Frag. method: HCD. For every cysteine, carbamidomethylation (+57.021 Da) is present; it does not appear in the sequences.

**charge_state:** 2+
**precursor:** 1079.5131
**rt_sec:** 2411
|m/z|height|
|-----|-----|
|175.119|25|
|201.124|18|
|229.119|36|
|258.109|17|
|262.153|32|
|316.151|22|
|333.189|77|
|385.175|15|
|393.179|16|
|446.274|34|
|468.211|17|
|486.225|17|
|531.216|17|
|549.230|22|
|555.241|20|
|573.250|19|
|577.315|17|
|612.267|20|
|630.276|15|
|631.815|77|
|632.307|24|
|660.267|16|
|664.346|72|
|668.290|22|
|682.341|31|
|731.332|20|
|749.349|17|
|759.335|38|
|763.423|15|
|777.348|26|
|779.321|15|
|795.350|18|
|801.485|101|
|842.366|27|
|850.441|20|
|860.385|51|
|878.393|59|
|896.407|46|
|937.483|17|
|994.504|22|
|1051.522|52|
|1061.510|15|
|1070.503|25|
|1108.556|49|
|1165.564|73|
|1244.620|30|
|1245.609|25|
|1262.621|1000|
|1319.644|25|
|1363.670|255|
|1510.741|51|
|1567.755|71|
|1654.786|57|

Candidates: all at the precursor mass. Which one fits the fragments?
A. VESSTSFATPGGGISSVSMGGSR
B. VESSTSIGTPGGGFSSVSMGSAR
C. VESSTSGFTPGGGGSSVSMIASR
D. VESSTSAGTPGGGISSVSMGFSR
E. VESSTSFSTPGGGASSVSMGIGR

VESSTSGFTPGGGGSSVSMIASR (C). The counts of b and y ions that match are 6 for A, 6 for B, 24 for C, 6 for D and 5 for E.

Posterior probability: 99%
Peaks accounted for:
175.12 → y1
201.12 → a2
229.12 → b2
262.15 → y2
316.15 → b3
333.19 → y3
385.18 → b4-H2O
393.18 → internal TSGF
446.27 → y4
486.23 → b5-H2O
573.25 → b6-H2O
577.32 → y5
630.28 → b7-H2O
631.82 → y14++
664.35 → y6
682.34 → y15++
763.42 → y7
777.35 → b8-H2O
795.35 → b8
850.44 → y8
878.39 → b9-H2O
896.41 → b9
937.48 → y9
994.50 → y10
1051.52 → y11
1070.50 → precursor-H2O++
1108.56 → y12
1165.56 → y13
1244.62 → y14-H2O
1245.61 → y14-NH3
1262.62 → y14
1363.67 → y15
1510.74 → y16
1567.76 → y17
1654.79 → y18